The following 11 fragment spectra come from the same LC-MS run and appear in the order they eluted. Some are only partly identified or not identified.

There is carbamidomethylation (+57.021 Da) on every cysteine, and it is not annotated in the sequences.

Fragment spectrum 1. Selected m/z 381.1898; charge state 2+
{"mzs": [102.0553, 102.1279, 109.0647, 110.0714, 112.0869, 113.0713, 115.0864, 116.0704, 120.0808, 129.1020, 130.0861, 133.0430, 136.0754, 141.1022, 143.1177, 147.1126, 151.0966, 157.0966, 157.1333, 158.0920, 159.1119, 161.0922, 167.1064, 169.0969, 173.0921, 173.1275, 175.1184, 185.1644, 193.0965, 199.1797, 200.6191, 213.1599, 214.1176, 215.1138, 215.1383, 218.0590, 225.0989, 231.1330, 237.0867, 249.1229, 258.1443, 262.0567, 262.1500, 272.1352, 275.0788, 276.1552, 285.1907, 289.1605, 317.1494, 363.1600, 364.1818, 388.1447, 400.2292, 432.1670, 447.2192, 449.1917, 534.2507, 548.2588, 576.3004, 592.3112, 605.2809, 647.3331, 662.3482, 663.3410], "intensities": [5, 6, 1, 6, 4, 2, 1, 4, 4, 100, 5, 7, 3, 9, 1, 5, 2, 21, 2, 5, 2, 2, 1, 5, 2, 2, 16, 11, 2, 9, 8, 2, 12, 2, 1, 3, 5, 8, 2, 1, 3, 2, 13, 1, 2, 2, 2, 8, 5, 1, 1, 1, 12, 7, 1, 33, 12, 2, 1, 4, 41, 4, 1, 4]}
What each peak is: a2 (129.1020) | y6 (605.2809) | y4 (449.1917) | b2 (157.0966) | y1 (175.1184) | b3 (214.1176) | y3 (289.1605) | y4-NH3 (432.1670) | immonium C(cam) (133.0430) | y1-NH3 (158.0920) | y4++ (225.0989) | immonium R-NH3 (112.0869) | int. CG (218.0590) | y5 (548.2588) | y2-NH3 (215.1138) | int. CGG (275.0788) | y3-NH3 (272.1352)
Plausible peptides:
* GVGVCGGR	moderate, 80%

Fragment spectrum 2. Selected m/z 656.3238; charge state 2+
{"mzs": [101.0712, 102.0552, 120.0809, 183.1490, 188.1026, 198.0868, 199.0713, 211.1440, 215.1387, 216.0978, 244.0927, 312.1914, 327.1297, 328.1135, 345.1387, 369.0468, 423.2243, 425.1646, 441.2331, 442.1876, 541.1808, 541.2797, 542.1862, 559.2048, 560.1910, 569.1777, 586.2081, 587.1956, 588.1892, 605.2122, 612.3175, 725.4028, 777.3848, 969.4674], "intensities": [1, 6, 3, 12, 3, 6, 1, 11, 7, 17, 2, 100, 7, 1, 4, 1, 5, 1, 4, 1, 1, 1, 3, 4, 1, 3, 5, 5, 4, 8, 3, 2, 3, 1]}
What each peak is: immonium E (102.0552) | y6 (612.3175) | y7 (725.4028) | y9 (969.4674) | immonium Q (101.0712) | y5 (541.2797)
Plausible peptides:
* VDQDELAAASHR	very low, 35%

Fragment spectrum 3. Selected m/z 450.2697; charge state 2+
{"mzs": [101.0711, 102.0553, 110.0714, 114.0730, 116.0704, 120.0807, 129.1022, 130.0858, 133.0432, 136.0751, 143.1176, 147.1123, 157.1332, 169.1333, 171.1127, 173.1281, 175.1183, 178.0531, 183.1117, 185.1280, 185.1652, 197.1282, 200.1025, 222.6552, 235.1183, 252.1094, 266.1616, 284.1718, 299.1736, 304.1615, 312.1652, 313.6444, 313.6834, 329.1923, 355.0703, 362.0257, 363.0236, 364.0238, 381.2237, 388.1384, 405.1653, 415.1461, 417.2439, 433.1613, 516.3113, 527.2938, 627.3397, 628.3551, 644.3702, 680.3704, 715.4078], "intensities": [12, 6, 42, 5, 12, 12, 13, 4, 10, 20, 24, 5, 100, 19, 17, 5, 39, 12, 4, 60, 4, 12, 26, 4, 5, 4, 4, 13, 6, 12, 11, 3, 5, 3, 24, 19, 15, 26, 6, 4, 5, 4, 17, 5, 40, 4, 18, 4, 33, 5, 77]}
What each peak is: a2 (157.1332) | y6 (715.4078) | b2 (185.1280) | y4 (516.3113) | y1 (175.1183) | y5 (644.3702) | int. AQ (200.1025) | y5-NH3 (627.3397) | y3 (417.2439) | immonium Q (101.0711) | y2 (304.1615) | immonium E (102.0553) | y5-H2O++ (313.6834)
Plausible peptides:
* ALAQVIER	high, 95%
Chemical formula: C39H70N12O12

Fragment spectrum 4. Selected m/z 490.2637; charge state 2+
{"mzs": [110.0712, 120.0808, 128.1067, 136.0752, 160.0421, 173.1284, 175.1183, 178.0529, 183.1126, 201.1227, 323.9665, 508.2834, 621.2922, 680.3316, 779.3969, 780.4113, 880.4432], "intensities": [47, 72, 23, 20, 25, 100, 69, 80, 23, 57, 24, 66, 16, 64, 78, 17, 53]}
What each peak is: a2 (173.1284) | y7 (779.3969) | y1 (175.1183) | y4 (508.2834) | y6 (680.3316) | b2 (201.1227) | y8 (880.4432) | b2-H2O (183.1126) | immonium Y (136.0752)
Plausible peptides:
* VTVGDLGYR	high, 95%
Chemical formula: C43H70N12O14

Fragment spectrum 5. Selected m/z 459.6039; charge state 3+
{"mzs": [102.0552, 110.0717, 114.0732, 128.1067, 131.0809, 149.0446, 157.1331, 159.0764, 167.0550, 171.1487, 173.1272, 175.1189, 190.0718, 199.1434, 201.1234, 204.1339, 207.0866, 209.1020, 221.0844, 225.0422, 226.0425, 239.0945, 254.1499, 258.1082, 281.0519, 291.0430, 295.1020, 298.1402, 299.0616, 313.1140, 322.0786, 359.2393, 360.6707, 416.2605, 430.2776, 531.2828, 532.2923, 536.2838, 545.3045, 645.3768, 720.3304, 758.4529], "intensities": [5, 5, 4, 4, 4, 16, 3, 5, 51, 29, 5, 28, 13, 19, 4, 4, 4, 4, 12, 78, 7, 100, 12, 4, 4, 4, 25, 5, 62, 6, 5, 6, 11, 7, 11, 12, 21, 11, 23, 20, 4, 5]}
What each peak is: none
Plausible peptides: not identified

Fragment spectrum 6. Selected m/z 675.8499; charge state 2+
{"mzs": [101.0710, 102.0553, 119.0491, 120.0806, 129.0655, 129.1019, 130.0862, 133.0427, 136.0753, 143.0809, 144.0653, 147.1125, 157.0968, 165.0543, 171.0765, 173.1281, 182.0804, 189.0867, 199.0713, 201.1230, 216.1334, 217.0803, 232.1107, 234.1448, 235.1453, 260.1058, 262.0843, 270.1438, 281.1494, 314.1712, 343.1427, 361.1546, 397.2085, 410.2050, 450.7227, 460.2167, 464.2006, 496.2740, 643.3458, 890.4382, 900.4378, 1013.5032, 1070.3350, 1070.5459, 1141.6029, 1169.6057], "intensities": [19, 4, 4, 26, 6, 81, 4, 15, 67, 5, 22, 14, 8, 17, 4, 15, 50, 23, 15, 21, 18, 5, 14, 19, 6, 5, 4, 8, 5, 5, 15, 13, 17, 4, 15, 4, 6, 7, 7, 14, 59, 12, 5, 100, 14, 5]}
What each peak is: none
Plausible peptides: unassigned

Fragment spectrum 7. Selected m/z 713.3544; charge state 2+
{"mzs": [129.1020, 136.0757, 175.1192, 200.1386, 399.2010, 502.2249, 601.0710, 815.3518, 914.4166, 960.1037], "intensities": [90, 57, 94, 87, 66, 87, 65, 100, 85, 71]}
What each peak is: y7 (815.3518) | y1 (175.1192) | y4 (502.2249) | a2 (200.1386) | y8 (914.4166) | b4 (399.2010)
Plausible peptides:
* NLGNLVPTDPDDR	high, 90%
Chemical formula: C59H96N18O23

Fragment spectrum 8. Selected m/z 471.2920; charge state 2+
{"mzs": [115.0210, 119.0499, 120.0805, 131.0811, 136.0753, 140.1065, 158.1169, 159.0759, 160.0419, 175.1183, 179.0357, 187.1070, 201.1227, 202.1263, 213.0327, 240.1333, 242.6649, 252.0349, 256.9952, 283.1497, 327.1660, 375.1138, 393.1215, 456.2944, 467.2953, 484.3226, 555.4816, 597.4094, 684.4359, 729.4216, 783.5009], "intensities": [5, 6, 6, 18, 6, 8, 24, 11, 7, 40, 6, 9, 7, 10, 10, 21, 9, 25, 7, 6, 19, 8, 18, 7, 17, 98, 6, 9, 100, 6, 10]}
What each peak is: y6 (684.4359) | y4 (484.3226) | y1 (175.1183) | b3-H2O (240.1333) | b4-H2O (327.1660) | a2 (131.0811) | y4-NH3 (467.2953) | b2 (159.0759) | y7 (783.5009) | int. SV (187.1070) | y5 (597.4094) | y4++ (242.6649) | int. SI (201.1227)
Plausible peptides:
* ASVSIPVLR	high, 90%
Chemical formula: C42H76N12O12

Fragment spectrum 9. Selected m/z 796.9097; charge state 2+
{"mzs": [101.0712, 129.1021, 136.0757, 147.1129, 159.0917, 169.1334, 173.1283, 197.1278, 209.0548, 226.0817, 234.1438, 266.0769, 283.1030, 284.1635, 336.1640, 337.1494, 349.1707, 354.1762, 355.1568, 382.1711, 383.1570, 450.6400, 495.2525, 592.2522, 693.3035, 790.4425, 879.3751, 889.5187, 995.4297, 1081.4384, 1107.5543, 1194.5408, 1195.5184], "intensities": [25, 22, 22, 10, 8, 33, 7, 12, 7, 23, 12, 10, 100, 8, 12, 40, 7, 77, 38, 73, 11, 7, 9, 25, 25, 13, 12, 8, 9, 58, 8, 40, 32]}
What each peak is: none
Plausible peptides: no peptide assigned

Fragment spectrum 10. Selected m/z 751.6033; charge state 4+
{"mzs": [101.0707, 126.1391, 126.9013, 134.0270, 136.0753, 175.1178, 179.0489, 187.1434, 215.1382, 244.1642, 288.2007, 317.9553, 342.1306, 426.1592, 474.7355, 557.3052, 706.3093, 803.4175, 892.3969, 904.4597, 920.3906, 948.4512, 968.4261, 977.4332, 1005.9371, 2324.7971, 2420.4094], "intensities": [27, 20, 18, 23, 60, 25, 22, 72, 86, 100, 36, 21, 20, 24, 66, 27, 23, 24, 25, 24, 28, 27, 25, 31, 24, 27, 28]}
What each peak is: none
Plausible peptides: unknown

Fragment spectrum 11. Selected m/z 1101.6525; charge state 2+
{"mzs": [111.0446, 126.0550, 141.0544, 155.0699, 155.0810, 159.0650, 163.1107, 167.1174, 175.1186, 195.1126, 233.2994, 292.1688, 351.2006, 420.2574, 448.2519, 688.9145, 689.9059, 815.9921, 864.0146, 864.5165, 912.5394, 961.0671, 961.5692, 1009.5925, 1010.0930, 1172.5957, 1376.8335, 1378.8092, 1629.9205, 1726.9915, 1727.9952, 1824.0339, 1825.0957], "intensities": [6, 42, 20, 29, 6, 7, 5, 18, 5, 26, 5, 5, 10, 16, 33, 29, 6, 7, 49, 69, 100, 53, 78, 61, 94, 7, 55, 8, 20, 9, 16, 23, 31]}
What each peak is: none
Plausible peptides: unidentified

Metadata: FLAG immunoprecipitation from cell lysates; reduction with TCEP, alkylation with iodoacetamide, trypsin digestion 16 h at 37 °C, C18 cleanup; LC-MS/MS on Orbitrap, Proteome Discoverer results. Conditions of this sample: organism: Mycobacterium smegmatis; material: cell lysate immunoprecipitate; treatment: anti-FLAG pull-down; time: 12 h growth. The proteins had been digested by trypsin. Acquisition details: instrument orbitrap, fragmentation HCD.